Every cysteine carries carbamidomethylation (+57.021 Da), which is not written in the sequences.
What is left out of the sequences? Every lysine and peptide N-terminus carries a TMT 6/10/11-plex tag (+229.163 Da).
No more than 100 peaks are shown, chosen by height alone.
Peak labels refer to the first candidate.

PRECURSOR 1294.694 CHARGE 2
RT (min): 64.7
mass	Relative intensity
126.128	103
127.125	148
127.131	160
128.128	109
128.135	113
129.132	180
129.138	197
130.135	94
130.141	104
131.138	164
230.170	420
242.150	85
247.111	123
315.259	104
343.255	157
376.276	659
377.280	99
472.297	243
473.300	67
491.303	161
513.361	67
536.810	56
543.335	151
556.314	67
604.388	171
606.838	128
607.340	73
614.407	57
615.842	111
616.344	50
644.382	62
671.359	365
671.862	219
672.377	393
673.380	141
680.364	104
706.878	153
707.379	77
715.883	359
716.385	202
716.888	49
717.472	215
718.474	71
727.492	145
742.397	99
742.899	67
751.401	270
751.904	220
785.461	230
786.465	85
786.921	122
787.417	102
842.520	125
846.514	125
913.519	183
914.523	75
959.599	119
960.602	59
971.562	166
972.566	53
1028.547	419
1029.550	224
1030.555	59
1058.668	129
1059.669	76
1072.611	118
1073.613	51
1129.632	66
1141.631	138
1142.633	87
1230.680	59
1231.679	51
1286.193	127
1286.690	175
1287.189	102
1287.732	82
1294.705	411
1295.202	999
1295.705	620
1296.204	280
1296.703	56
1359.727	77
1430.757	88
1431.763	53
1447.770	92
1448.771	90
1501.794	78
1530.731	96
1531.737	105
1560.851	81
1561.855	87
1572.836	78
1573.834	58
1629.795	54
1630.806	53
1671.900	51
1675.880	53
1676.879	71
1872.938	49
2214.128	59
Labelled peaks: 376.276 = y_1 | 491.303 = y_2 | 604.388 = y_3 | 717.472 = y_4 | 846.514 = y_5 | 959.599 = y_6 | 1058.668 = y_7 | 1287.732 = y_9 | 1447.770 = y_10 | 1560.851 = y_11 | 1675.880 = y_12 | 343.255 = b_1 | 472.297 = b_2 | 543.335 = b_3 | 672.377 = b_4 | 785.461 = b_5 | 913.519 = b_6 | 1028.547 = b_7 | 1141.631 = b_8 | 1530.731 = b_11 | 1629.795 = b_12 | 315.259 = a_1 | 644.382 = a_4 | 1286.193 = precursor-NH3^2 | 1294.705 = precursor^2 | 242.150 = internal LQ | 230.170 = whole tag | 126.128 = reporter | 127.125 = reporter | 127.131 = reporter | 128.128 = reporter | 128.135 = reporter | 129.132 = reporter | 129.138 = reporter | 130.135 = reporter | 130.141 = reporter | 131.138 = reporter | 377.280 = y_1 isotope | 473.300 = b_2 isotope | 673.380 = b_4 isotope | 718.474 = y_4 isotope | 786.465 = b_5 isotope | 914.523 = b_6 isotope | 960.602 = y_6 isotope | 1029.550 = b_7 isotope | 1030.555 = b_7 2nd isotope | 1059.669 = y_7 isotope | 1142.633 = b_8 isotope | 1286.690 = precursor-NH3^2 isotope | 1287.189 = precursor-NH3^2 2nd isotope | 1295.202 = precursor^2 isotope | 1295.705 = precursor^2 2nd isotope | 1296.204 = precursor^2 3rd isotope | 1448.771 = y_10 isotope | 1531.737 = b_11 isotope | 1561.855 = y_11 isotope | 1630.806 = b_12 isotope | 1676.879 = y_12 isotope
Leading candidate: IEAELQDICNDVLELLDK
Match confidence: strong, 90%
Also possible: none found
Molecular formula: C107[13C]8H192N24[15N]2O38S; Monoisotopic mass: 2587.3821 Da; Explained intensity: 69%; Protein's organism: Mus musculus; Precursor neutral mass: 2587.373 Da

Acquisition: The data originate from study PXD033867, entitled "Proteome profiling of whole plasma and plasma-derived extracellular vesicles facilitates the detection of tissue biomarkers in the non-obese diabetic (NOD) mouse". The sample originates from Mus musculus. Recorded for this sample: strain: NOD; fraction: HiRIEF fraction 02. The protease used was trypsin. Spectra were acquired by HCD fragmentation; the instrument was Q Exactive HF.